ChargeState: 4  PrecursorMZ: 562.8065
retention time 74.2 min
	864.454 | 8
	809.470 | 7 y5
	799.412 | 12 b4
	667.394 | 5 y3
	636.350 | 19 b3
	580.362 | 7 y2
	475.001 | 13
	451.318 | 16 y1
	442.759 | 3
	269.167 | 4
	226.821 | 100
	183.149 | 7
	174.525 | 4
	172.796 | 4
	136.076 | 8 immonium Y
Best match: (+304.21)-TTEYIDAMPIAASEK(+304.21) - 90%
Calculated mass: 2247.1954 Da | Precursor mass error: +0.7 ppm | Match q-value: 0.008 | Observed mass: 2247.197 Da | Order not fixed by the main ion series: T1-E3, I5-I10

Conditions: Protein cleavage by trypsin. The experiment used Orbitrap Fusion Lumos as its mass spectrometer.